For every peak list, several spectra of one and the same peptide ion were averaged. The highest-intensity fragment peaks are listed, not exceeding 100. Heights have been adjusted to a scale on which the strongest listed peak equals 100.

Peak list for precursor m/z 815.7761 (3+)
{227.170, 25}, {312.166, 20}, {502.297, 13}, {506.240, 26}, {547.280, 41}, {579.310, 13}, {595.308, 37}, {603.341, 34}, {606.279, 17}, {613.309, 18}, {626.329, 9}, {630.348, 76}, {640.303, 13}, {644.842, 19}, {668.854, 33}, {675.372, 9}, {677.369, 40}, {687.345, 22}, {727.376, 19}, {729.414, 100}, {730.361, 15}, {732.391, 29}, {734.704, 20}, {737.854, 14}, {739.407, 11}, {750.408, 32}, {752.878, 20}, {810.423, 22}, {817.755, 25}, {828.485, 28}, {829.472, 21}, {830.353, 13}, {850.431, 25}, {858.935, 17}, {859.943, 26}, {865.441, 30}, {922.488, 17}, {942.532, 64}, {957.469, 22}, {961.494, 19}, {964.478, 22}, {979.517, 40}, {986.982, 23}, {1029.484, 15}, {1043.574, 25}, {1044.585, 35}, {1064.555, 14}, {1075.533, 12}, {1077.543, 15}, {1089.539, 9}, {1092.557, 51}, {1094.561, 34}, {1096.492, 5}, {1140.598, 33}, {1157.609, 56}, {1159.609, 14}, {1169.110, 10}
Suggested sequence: LLFQTFDLNPVNTNVVENIVR 0.99
Mods: none
Order taken from the database: F3-Q4, L8-N9, P10-V11, E17-R21
Peak annotations: 729.414 y(6), 630.348 y(5), 942.532 y(8), 1157.609 y(10), 1092.557 b(9), 677.369 y(12) 2+, 603.341 b(5), 668.854 y(12)-NH3 2+, 1140.598 y(10)-NH3, 750.408 b(6), 865.441 b(7), 732.391 b(6)-H2O, 828.485 y(7), 227.170 b(2), 1043.574 y(9), 961.494 b(8)-NH3, 1064.555 a(9), 579.310 y(10) 2+, 502.297 b(4), 1075.533 b(9)-NH3

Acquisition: The sample is from Zea mays. Fragmentation method: CID.